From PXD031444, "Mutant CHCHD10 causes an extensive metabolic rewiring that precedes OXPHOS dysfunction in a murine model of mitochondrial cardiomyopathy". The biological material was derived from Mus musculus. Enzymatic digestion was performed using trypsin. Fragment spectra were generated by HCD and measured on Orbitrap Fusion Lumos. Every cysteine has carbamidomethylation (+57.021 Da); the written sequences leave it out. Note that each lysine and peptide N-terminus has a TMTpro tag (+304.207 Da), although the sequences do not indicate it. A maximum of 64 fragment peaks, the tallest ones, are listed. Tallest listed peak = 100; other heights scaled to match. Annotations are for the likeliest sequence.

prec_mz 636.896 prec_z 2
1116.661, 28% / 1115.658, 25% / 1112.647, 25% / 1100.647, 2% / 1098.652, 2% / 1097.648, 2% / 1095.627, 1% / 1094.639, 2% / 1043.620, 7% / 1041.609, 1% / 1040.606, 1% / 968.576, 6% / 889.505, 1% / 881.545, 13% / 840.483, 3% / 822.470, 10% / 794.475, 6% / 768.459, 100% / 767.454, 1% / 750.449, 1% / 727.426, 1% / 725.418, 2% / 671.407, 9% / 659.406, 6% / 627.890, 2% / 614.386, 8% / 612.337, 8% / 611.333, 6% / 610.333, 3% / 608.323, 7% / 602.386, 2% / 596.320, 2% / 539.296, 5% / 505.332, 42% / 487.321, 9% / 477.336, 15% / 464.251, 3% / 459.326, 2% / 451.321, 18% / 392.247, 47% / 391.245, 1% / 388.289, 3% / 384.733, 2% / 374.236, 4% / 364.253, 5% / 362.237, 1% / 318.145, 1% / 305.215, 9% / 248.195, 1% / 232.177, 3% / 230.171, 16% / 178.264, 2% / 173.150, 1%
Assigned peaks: whole tag at 305.215, a1 at 364.253, y6(2+) at 384.733, b1 at 392.247, a2 at 477.336, b2-18 at 487.321, b2 at 505.332, b3 at 602.386, precursor-18(2+) at 627.890, y5 at 671.407, y6-18 at 750.449, y6 at 768.459, y7 at 881.545
Peptide: SLPRRSPR
Estimated probability: 0.85
PTMs: only the fixed ones | Elemental formula: C48[13C]7H98N18[15N]2O14 | Calculated monoisotopic mass: 1271.7747 Da | Intensity explained: 53% | Cleavages seen: 3 of 7 | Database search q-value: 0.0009 | Protein's organism: Mus musculus | Observed mass: 1271.777 Da | Order taken from the database: R4-R8